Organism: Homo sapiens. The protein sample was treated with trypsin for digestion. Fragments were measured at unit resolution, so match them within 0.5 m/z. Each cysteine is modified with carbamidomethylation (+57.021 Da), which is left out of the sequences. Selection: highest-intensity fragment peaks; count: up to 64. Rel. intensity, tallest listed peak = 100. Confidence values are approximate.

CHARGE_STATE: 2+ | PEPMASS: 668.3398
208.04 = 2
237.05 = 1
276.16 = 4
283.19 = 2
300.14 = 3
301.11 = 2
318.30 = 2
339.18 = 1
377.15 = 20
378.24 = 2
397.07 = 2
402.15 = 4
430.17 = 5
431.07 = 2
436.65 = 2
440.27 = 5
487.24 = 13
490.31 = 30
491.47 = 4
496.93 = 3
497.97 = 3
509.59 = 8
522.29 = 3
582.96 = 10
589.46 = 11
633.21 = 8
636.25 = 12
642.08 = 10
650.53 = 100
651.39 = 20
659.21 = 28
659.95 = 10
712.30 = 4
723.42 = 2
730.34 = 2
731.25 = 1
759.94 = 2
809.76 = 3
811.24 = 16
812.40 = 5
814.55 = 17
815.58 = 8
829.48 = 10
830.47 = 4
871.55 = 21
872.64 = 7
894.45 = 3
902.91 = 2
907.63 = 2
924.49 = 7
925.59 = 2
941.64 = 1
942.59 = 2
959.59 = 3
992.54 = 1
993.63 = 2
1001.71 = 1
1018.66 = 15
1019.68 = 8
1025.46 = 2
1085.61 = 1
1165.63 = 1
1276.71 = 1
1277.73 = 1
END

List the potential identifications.
[Acetyl]-QM[Oxidation]FGPQVLTTR
P(correct): 85%

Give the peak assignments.
276.16 y2
300.14 b2-18
377.15 y3
378.24 y3+i
490.31 y4
491.47 y4+i
522.29 b4
589.46 y5
659.21 precursor-18(2+)
814.55 y7
815.58 y7+i
829.48 b7-17
830.47 b7-17+i
871.55 y8
872.64 y8+i
942.59 b8-17
959.59 b8
1018.66 y9
1019.68 y9+i

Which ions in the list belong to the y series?
y2, y3, y4, y5, y7, y8 and y9.

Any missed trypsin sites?
Missed sites: 0.

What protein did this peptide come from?
G protein pathway suppressor 2 (GPS2, Q13227), residues 152 to 162.

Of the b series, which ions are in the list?
b4 and b8.